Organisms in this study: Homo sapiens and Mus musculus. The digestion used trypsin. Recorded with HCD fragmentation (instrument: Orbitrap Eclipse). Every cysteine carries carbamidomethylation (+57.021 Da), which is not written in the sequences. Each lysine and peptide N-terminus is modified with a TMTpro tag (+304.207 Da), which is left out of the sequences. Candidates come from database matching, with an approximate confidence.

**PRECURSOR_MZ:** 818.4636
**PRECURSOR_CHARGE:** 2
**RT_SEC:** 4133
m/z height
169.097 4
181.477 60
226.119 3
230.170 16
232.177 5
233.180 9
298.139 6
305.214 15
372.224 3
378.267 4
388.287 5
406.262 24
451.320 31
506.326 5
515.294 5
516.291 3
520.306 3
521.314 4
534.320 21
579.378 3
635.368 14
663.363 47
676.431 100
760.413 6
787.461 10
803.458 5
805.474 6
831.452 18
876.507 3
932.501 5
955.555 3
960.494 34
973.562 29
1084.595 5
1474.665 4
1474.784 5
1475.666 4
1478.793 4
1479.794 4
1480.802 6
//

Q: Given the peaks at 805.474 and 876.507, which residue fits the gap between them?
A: Between the peaks lies a gap of 71.033, matching alanine (A), for which the residue mass is 71.037.

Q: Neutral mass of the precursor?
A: Computed: 1634.913 Da. Method: (m/z − 1.00728) × 2.

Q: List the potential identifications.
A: TQEPAEPQK (0.99)

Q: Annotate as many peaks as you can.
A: 169.10 is int(PA) | 226.12 is int(PQ) | 298.14 is int(EPA) | 305.21 is whole tag | 378.27 is a1 | 406.26 is b1 | 451.32 is y1 | 506.33 is a2 | 534.32 is b2 | 579.38 is y2 | 635.37 is a3 | 663.36 is b3 | 676.43 is y3 | 760.41 is b4 | 787.46 is y4-H2O | 803.46 is a5 | 805.47 is y4 | 831.45 is b5 | 876.51 is y5 | 932.50 is a6 | 955.56 is y6-H2O | 960.49 is b6 | 973.56 is y6 | 1084.60 is y7-H2O

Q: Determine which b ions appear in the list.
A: b1, b2, b3, b4, b5 and b6.

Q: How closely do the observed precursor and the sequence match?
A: Calc. m/z 818.4635, error +0.1 ppm.

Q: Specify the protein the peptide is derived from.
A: Microtubule-associated protein 1A (Map1a, Q9QYR6, Mus musculus), residues 1113 to 1121.